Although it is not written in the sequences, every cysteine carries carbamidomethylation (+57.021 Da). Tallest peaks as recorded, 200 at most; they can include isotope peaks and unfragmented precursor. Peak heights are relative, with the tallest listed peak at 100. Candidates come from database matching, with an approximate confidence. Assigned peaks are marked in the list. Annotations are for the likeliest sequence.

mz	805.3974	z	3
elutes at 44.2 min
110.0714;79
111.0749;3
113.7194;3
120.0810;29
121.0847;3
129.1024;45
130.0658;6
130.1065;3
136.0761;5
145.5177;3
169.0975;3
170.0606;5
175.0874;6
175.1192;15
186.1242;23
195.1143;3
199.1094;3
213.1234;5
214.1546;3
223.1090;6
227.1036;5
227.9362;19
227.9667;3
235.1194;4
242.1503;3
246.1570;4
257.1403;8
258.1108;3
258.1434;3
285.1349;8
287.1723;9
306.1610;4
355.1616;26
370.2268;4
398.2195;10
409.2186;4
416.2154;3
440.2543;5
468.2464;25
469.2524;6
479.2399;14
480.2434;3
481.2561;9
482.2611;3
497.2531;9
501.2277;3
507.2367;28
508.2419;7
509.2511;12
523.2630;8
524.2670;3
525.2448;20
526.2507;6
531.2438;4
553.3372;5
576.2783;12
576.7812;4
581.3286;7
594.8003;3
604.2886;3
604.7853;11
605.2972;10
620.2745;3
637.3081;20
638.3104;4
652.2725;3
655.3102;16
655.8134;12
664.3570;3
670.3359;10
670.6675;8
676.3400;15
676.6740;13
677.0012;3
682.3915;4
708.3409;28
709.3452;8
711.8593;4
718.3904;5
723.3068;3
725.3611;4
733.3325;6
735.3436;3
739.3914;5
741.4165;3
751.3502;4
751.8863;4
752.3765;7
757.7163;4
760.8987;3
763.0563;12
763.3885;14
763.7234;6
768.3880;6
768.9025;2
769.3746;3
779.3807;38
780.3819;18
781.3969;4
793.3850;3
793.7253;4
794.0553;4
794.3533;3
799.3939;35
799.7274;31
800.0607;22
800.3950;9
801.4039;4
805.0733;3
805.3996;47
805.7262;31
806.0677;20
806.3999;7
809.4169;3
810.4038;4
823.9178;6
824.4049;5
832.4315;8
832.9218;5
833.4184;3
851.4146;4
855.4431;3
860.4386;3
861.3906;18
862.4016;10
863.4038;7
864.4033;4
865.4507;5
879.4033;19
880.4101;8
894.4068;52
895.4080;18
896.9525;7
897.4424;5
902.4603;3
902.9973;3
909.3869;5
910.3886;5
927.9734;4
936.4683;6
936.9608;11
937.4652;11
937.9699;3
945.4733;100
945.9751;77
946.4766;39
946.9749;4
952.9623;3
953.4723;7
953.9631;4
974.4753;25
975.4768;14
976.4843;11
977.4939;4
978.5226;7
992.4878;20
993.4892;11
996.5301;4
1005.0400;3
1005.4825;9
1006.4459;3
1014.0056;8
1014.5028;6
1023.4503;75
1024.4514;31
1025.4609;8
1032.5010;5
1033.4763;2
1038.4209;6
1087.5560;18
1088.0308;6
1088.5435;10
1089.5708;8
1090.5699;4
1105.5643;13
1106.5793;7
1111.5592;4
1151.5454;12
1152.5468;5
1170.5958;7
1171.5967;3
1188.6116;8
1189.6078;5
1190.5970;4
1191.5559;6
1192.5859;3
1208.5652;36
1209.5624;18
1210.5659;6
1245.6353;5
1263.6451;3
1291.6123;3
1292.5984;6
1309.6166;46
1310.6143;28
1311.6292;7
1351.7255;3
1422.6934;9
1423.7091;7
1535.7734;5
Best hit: unassigned

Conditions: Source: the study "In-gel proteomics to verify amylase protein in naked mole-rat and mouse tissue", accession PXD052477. Organisms in this study: Mus musculus and Heterocephalus glaber. Recorded for this sample: extract: in-gel tryptic digest. Proteins were proteolysed with trypsin. Fragmentation by HCD; spectra measured on Orbitrap Exploris 480.